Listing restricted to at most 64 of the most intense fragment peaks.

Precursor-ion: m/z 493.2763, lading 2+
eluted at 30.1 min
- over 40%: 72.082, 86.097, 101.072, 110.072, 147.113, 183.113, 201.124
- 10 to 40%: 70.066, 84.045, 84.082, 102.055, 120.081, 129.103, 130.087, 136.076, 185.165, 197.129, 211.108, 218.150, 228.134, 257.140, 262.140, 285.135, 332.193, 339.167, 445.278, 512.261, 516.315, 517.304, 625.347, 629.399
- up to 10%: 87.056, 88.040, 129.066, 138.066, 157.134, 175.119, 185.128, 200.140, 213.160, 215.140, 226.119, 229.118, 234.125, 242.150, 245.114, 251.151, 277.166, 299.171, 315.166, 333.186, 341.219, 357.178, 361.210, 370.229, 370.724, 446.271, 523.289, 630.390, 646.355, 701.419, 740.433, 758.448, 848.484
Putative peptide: HFGGLLVDK
Match confidence: high, 99%
Other possibilities: -
Molecular formula: C46H72N12O12
Calculated mass: 984.5393 Da
Precursor error: -1.2 ppm
Share of listed intensity explained: 48%
Neutral mass: 984.538 Da
Stretches of unproven order: G3-L5
Interpreted peaks:
72.082 → immonium V
84.082 → immonium K-NH3
86.097 → immonium L/I
88.040 → immonium D
110.072 → immonium H
120.081 → immonium F
129.103 → y1-H2O
130.087 → y1-NH3
147.113 → y1
228.134 → int(GGL)
245.114 → y2-NH3
257.140 → a2
262.140 → y2
285.135 → b2
341.219 → int(GGLL)
361.210 → y3
512.261 → b5
625.347 → b6
701.419 → y7
848.484 → y8

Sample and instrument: Proteins were proteolysed with trypsin. Peptides were fragmented with HCD.